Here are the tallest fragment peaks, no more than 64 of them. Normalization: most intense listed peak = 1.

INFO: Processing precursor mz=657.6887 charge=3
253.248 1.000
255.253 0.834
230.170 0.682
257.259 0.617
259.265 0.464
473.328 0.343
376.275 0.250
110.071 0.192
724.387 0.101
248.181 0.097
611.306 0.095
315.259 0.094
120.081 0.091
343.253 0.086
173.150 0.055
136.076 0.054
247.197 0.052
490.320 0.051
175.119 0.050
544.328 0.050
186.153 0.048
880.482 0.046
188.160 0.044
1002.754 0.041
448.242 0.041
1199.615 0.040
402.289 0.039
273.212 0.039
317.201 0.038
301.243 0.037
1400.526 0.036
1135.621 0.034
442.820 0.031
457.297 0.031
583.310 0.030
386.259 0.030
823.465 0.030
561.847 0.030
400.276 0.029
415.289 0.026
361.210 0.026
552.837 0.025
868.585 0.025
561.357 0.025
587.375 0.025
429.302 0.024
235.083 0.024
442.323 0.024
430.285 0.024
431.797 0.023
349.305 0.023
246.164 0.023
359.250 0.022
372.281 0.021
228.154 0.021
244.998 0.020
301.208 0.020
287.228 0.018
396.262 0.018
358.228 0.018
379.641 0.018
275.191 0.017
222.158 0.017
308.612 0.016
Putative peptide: (tmt)-MSYIVGFGNHYPK(tmt) - 0.99
Formula: C87[13C]8H141N19[15N]2O22S; Precursor mass error: -2.4 ppm; Bonds covered: 8 of 12; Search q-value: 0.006
Peak annotations: 230.170 -> cleaved tag; 473.328 -> y2; 376.275 -> y1; 110.071 -> imm(H); 724.387 -> b4; 611.306 -> b3; 120.081 -> imm(F); 136.076 -> imm(Y); 880.482 -> b6; 448.242 -> b2; 583.310 -> a3; 823.465 -> b5; 361.210 -> b1; 359.250 -> y1-NH3

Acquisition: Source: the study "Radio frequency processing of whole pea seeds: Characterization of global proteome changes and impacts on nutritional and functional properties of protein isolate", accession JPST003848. Source species: Lathyrus oleraceus subsp. oleraceus. Experimental condition: material: seed protein isolate. The enzyme used for digestion was trypsin. For these measurements the instrument was Q Exactive.